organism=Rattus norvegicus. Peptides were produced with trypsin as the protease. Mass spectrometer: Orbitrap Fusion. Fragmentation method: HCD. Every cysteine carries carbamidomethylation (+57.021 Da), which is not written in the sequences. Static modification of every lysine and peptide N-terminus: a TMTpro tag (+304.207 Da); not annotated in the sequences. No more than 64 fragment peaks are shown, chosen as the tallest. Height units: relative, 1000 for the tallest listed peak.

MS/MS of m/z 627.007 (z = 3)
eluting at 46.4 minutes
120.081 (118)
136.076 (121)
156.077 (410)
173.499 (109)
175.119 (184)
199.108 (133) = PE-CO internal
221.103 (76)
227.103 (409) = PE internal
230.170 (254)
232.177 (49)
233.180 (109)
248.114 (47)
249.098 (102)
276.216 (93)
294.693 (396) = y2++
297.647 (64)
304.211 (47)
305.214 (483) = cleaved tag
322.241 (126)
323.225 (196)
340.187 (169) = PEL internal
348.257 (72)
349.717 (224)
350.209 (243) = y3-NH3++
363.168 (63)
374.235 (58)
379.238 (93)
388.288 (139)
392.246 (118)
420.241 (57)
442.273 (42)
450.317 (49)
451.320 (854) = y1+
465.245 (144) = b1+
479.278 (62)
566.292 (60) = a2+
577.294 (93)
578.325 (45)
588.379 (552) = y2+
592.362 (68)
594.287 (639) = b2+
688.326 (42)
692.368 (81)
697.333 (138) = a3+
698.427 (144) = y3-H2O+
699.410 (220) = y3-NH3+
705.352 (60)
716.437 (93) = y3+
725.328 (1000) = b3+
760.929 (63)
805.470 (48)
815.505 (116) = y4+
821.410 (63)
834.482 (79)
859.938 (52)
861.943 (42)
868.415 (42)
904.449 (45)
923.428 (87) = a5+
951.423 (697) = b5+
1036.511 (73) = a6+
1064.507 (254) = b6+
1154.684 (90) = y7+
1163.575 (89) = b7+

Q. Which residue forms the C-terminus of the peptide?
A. K, that is, lysine.

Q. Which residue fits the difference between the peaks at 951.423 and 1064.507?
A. Delta = 113.084; match: leucine or isoleucine (L/I) (residue mass 113.084).

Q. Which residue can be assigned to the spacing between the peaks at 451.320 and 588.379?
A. With a residue mass of 137.059, histidine (H) matches the gap of 137.059.

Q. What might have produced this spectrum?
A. CEMPELVQHK
Confidence: almost certain, 99%
Not ruled out: none in contention

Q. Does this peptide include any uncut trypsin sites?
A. No missed sites.

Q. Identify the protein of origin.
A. Cytoskeleton-associated protein 5 (Ckap5, A0A8I6ALB1), residues 1508 to 1517.

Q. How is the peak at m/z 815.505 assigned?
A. m/z 815.505 is labelled y4+, which refers to the last 4 residues (VQHK), charge 1+.

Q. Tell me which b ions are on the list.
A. b1, b2, b3, b5, b6 and b7.